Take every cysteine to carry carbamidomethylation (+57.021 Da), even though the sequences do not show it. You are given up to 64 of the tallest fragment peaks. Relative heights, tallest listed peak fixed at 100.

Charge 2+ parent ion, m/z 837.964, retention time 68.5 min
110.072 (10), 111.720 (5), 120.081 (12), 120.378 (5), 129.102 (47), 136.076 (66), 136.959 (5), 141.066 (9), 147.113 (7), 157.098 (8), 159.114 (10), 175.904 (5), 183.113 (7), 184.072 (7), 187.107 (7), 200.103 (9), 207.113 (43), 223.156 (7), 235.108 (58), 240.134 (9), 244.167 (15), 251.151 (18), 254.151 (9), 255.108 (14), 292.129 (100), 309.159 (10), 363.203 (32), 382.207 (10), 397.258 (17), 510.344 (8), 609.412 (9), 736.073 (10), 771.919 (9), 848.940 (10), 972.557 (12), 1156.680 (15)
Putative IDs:
1. YAGVGAAIEYAVLHLK, near certain, 99%
Explained intensity: 69% | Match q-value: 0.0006 | Neutral mass: 1673.913 Da | Residues the ladder does not order: Y1-A2, V4-A6, A7-I8, E9-A11, H14-L15
Fragment assignments:
| m/z | ion |
|---|---|
| 147.113 | y1 |
| 397.258 | y3 |
| 510.344 | y4 |
| 609.412 | y5 |
| 972.557 | y8 |
| 1156.680 | y10 |
| 235.108 | b2 |
| 292.129 | b3 |
| 129.102 | y1-H2O |
| 207.113 | a2 |
| 157.098 | internal-GV |
| 200.103 | internal-GAA |
| 223.156 | internal-LH-CO |
| 251.151 | internal-LH |
| 110.072 | imm. H |
| 136.076 | imm. Y |

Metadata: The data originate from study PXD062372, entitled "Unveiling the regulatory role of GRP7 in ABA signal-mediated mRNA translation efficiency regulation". Sample source (organism): Arabidopsis thaliana. The study examines how abscisic acid signalling regulates mRNA translation efficiency in Arabidopsis through the RNA-binding proteins GRP7 and GRP8. In this proteomics part, FLAG-tagged ribosomal protein eL18 was immunoprecipitated from transgenic seedlings to identify ribosome-associated proteins, with wild-type Col-0 seedlings as the negative control. Proteins were proteolysed with trypsin. Peptides were fragmented with HCD.